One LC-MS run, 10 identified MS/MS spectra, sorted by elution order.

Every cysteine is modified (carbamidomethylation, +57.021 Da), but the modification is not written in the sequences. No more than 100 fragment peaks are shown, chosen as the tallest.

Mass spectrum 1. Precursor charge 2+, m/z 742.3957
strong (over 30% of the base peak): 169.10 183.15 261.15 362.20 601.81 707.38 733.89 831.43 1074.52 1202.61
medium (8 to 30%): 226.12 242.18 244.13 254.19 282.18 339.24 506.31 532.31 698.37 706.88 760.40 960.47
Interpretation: APIKNEANNGLTNK [very high]
PTMs: none
Mass error: -1.5 ppm
Matched intensity: 89%
Species: Pseudomonas aeruginosa
Fragment assignments: 169.10 is b2, 242.18 is internal-IK, 244.13 is y2-NH3, 254.19 is a3, 261.15 is y2, 282.18 is b3, 339.24 is internal-PIK, 362.20 is y3, 506.31 is b5-H2O, 532.31 is y5, 601.81 is y11(2+), 698.37 is y13-NH3(2+), 706.88 is y13(2+), 733.89 is precursor-NH3(2+), 760.40 is y7, 831.43 is y8, 960.47 is y9, 1074.52 is y10, 1202.61 is y11

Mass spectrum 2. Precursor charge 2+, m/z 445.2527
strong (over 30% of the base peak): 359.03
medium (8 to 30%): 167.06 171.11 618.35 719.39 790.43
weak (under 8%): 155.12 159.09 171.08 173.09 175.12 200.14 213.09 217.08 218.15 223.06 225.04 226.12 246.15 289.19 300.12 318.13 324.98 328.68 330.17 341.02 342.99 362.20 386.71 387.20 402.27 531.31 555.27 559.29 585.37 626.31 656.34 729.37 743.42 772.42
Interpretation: VATSELAAK [very high]
PTMs: none
Mass error: -0.9 ppm
Matched intensity: 33%
Species: Pseudomonas aeruginosa
Fragment assignments: 171.11 is b2, 200.14 is y2-H2O, 218.15 is y2, 289.19 is y3, 330.17 is internal-SEL, 386.71 is y8-H2O(2+), 387.20 is y8-NH3(2+), 402.27 is y4, 531.31 is y5, 618.35 is y6, 719.39 is y7, 772.42 is y8-H2O, 790.43 is y8

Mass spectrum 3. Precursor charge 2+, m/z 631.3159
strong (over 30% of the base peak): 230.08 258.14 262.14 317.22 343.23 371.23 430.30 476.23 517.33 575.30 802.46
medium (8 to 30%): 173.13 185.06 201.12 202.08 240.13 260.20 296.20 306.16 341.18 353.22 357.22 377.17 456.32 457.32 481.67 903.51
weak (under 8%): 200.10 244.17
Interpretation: NDSSALVVVDDK [high]
PTMs: none
Mass error: -2.0 ppm
Matched intensity: 36%
Species: Pseudomonas aeruginosa
Fragment assignments: 202.08 is a2, 230.08 is b2, 262.14 is y2, 371.23 is internal-SALV, 377.17 is y3, 476.23 is y4, 575.30 is y5

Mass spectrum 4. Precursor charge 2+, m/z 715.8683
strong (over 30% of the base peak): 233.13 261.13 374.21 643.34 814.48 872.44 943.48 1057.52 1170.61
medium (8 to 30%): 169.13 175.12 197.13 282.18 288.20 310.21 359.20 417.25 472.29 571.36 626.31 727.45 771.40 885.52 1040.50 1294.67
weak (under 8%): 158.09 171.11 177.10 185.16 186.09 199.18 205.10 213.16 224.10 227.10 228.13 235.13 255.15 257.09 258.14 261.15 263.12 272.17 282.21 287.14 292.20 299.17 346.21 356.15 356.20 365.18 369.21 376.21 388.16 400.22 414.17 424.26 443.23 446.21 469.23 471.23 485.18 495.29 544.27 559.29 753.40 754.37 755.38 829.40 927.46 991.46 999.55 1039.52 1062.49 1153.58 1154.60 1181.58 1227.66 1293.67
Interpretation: M(+15.99)LINATQPEELR [very high]
PTMs: oxidation on M1
Mass error: -1.0 ppm
Matched intensity: 73%
Species: Pseudomonas aeruginosa
Fragment assignments: 158.09 is y1-NH3, 175.12 is y1, 186.09 is internal-NA, 197.13 is b2-CH4SO, 227.10 is internal-PE, 228.13 is internal-IN, 233.13 is a2, 261.13 is b2, 287.14 is internal-NAT, 288.20 is y2, 299.17 is internal-INA, 310.21 is b3-CH4SO, 346.21 is a3, 356.15 is internal-PEE, 356.20 is b3-H2O, 374.21 is b3, 400.22 is y3-NH3, 417.25 is y3, 424.26 is b4-CH4SO, 469.23 is internal-PEEL, 471.23 is b4-NH3, 495.29 is b5-CH4SO, 559.29 is b5, 626.31 is y5-NH3, 643.34 is y5, 754.37 is y6-NH3, 771.40 is y6, 872.44 is y7, 943.48 is y8, 1039.52 is y9-H2O, 1040.50 is y9-NH3, 1057.52 is y9, 1153.58 is y10-NH3, 1170.61 is y10
Looks chimeric with: GFGGNNASGVVLSPR, charge 2, m/z 716.37; its peaks: 205.10 is b2, 272.17 is y2, 359.20 is y3, 472.29 is y4, 571.36 is y5, 727.45 is y7, 814.48 is y8, 885.52 is y9, 999.55 is y10

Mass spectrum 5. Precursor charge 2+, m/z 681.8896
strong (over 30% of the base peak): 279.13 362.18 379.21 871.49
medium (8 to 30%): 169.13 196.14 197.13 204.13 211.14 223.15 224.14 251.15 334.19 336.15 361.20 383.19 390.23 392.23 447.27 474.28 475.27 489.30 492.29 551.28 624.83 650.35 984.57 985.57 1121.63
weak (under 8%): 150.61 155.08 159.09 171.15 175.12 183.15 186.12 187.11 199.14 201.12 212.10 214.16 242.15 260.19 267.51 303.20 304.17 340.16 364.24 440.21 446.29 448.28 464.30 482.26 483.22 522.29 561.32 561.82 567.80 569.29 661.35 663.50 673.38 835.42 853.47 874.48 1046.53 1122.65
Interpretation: QLHIPLGDVSVGK [very high]
PTMs: none
Mass error: -1.5 ppm
Matched intensity: 71%
Species: Pseudomonas aeruginosa
Fragment assignments: 183.15 is internal-IP-CO, 186.12 is y2-H2O, 187.11 is y2-NH3, 204.13 is y2, 211.14 is internal-IP, 214.16 is a2, 223.15 is internal-LH-CO, 224.14 is b2-H2O, 242.15 is b2, 251.15 is internal-LH, 303.20 is y3, 361.20 is b3-H2O, 362.18 is b3-NH3, 364.24 is internal-LHI, 379.21 is b3, 383.19 is internal-PLGD, 390.23 is y4, 464.30 is a4, 474.28 is b4-H2O, 475.27 is b4-NH3, 482.26 is internal-PLGDV, 489.30 is y5, 492.29 is b4, 561.32 is y11(2+), 569.29 is internal-PLGDVS, 661.35 is y7, 673.38 is precursor-NH3(2+), 853.47 is y9-H2O, 871.49 is y9, 874.48 is b8, 984.57 is y10, 985.57 is y10+i, 1121.63 is y11

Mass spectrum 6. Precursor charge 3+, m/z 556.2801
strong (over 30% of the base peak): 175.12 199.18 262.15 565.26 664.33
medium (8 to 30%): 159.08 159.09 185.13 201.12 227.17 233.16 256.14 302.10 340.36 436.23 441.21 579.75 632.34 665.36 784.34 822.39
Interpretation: LIGEDAVFSAVSTDSR [high]
PTMs: none
Mass error: -1.5 ppm
Matched intensity: 66%
Species: Pseudomonas aeruginosa
Fragment assignments: 159.08 is internal-SA, 175.12 is y1, 199.18 is a2, 227.17 is b2, 262.15 is y2, 302.10 is internal-GED, 565.26 is y5, 664.33 is y6, 822.39 is y8

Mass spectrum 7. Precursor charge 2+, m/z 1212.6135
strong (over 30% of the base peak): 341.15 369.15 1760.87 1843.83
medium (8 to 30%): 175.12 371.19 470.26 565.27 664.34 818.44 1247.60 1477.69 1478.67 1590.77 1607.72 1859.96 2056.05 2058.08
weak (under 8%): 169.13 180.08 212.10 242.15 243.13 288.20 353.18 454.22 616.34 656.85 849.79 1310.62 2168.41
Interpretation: SSGHPVVGLITEWQDATGATEIR [high]
PTMs: none
Mass error: +1.8 ppm
Matched intensity: 53%
Species: Pseudomonas aeruginosa
Fragment assignments: 175.12 is y1, 243.13 is internal-EI, 288.20 is y2, 341.15 is a4, 369.15 is b4, 565.27 is b6, 664.34 is b7, 818.44 is y8, 1247.60 is y11, 1477.69 is y13, 1590.77 is y14, 1760.87 is y16, 1859.96 is y17, 2056.05 is y19
Looks chimeric with: LAGLEVPSYADTETTFDELQAR, charge 2, m/z 1213.59; its peaks: 242.15 is b3, 616.34 is y5, 1310.62 is y11, 1843.83 is y16

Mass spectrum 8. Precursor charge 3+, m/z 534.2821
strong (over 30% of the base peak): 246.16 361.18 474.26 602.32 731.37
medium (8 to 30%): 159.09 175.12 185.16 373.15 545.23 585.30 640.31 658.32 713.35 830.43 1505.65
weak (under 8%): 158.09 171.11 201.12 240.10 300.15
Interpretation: TAWEGILVEQLDAR [very high]
PTMs: none
Mass error: -0.7 ppm
Matched intensity: 93%
Species: Pseudomonas aeruginosa
Fragment assignments: 158.09 is y1-NH3, 159.09 is immonium W, 171.11 is internal-GI, 175.12 is y1, 246.16 is y2, 300.15 is internal-EGI, 361.18 is y3, 373.15 is internal-WEG, 474.26 is y4, 545.23 is b5, 585.30 is y5-NH3, 602.32 is y5, 640.31 is b6-H2O, 658.32 is b6, 713.35 is y6-H2O, 731.37 is y6, 830.43 is y7

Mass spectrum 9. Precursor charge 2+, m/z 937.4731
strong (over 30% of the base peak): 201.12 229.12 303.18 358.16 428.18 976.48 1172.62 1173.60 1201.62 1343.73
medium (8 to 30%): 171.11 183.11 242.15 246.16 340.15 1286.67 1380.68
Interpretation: EVEVMNPVIMLDEIDK [high]
PTMs: none
Mass error: +5.5 ppm
Matched intensity: 41%
Species: Pseudomonas aeruginosa
Fragment assignments: 201.12 is a2, 229.12 is b2, 340.15 is b3-H2O, 358.16 is b3, 976.48 is y8, 1172.62 is y10, 1286.67 is y11

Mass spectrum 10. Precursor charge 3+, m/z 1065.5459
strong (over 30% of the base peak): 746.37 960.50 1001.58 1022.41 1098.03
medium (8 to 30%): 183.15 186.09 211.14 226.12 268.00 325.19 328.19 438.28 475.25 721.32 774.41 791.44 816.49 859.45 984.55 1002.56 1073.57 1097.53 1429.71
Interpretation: GQPAPLNLPIPPYTFDADDVITIGVDQEKA [high]
PTMs: none
Mass error: -0.8 ppm
Matched intensity: 65%
Species: Pseudomonas aeruginosa
Fragment assignments: 183.15 is internal-PL-CO, 186.09 is b2, 211.14 is internal-PL, 226.12 is internal-QP, 325.19 is internal-PLN, 328.19 is internal-DVI, 475.25 is y4, 721.32 is internal-PPYTFD, 746.37 is y7, 774.41 is b8-NH3, 791.44 is b8, 859.45 is y8, 960.50 is y9, 984.55 is b10-NH3, 1001.58 is b10, 1073.57 is y10, 1097.53 is y20(2+)

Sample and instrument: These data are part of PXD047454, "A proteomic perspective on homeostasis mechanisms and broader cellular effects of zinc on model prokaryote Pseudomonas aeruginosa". The sample was sourced from Pseudomonas aeruginosa PAO1. Conditions of this sample: material: cells; medium: M9 minimal medium; time: 16 h (mid-log phase). Proteins were proteolysed with trypsin. The data come from Q Exactive.